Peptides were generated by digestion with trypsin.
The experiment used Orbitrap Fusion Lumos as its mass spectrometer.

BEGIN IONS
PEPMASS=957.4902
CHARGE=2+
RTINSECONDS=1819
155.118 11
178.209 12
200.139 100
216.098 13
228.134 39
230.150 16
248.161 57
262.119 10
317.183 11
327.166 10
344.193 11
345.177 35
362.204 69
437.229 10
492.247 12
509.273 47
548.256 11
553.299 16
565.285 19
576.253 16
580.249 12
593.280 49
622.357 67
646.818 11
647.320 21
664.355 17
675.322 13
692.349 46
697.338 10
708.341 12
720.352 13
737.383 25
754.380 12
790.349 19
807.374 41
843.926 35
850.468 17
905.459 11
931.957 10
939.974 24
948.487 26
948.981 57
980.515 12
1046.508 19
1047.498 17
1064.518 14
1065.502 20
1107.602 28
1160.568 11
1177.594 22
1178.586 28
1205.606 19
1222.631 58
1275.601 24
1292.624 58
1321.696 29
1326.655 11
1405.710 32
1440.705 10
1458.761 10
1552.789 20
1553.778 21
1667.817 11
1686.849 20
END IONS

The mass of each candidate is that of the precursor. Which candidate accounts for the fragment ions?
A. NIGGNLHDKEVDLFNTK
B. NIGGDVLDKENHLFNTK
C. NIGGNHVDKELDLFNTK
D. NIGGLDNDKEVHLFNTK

Which one? C, NIGGNHVDKELDLFNTK. Matched fragment ions of the b and y series: 14 for A, 11 for B, 22 for C and 11 for D.

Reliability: secure
Matched peaks: 200.139 is a2; 216.098 is NT internal; 228.134 is b2; 230.150 is y2-H2O; 248.161 is y2; 262.119 is FN internal; 344.193 is y3-H2O; 345.177 is y3-NH3; 362.204 is y3; 492.247 is y4-NH3; 509.273 is y4; 565.285 is a6; 576.253 is b6-NH3; 593.280 is b6; 622.357 is y5; 646.818 is b12++; 664.355 is a7; 675.322 is b7-NH3; 692.349 is b7; 720.352 is y6-NH3; 737.383 is y6; 790.349 is b8-NH3; 807.374 is b8; 843.926 is y15++; 850.468 is y7; 948.487 is precursor-H2O++; 948.981 is precursor-NH3++; 1046.508 is b10-H2O; 1064.518 is b10; 1107.602 is y9; 1160.568 is b11-NH3; 1177.594 is b11; 1205.606 is y10-NH3; 1222.631 is y10; 1275.601 is b12-NH3; 1292.624 is b12; 1321.696 is y11; 1405.710 is b13; 1458.761 is y12; 1552.789 is b14; 1686.849 is y15